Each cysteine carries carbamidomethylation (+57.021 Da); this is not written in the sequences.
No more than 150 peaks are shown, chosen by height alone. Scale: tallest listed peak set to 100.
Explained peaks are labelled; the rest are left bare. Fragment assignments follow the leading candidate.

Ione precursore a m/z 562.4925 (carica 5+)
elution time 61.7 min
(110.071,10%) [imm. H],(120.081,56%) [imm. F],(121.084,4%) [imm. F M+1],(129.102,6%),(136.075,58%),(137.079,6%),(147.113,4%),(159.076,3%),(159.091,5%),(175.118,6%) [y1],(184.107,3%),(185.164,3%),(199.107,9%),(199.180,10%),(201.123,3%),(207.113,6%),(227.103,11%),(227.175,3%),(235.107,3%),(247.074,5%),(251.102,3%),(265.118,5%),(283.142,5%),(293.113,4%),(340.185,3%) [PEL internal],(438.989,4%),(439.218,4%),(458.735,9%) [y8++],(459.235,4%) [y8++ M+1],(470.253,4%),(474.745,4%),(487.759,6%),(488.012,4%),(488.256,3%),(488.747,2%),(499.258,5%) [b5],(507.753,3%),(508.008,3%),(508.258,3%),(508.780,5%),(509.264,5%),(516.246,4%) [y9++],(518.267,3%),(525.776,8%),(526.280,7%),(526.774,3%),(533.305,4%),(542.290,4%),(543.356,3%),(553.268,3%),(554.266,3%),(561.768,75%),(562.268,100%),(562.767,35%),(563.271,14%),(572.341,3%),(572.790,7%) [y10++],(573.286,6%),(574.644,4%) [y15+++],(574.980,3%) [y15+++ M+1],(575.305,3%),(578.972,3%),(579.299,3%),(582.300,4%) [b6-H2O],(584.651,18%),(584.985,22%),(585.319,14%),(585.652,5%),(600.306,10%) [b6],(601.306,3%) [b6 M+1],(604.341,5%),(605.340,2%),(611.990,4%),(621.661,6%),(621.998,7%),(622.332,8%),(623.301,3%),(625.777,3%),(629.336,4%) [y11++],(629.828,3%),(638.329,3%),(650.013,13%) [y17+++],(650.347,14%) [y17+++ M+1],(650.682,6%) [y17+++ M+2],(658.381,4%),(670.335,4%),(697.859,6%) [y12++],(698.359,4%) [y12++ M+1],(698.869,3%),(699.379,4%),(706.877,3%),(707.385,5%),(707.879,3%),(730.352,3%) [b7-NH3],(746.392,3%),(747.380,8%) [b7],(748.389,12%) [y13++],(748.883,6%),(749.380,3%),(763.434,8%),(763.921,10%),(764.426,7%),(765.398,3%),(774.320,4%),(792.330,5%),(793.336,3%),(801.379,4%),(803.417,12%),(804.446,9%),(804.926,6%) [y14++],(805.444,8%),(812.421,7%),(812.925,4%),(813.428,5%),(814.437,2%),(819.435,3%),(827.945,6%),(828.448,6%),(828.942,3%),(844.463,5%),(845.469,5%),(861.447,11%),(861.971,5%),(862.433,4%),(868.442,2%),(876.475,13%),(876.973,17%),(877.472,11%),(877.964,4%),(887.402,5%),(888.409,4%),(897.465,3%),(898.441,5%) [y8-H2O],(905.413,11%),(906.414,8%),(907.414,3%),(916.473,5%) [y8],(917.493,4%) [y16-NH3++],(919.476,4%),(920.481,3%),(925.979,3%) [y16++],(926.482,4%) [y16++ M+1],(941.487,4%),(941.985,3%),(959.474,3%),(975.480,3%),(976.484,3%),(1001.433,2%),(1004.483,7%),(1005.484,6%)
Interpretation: ERAAATFNPELITHILDGSPENTRR (prob. 0.99)
Modifications: none
Intensity explained: 21%
Cleavages seen: 14 of 24
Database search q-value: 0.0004
Measured neutral mass: 2807.426 Da
Residues whose order the peaks leave open: E1-A5, G18-R24
Probably mixed in: FFDHSGTLVMDAYEPEISRLHDSLATERK (6+), giving y1 147.113, y4 533.305, y5 604.341, b7 792.330, b8 905.413, b9 1004.483

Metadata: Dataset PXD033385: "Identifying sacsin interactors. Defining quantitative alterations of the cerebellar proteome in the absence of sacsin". The study covers Homo sapiens and Mus musculus. Conditions of this sample: strain: C57BL/6; material: cerebellum; genotype: wild type; extract: whole tissue lysate (8 M urea); method: Orbitrap Exploris 480. The peptides result from digestion with trypsin. The technique used to fragment the peptides was HCD.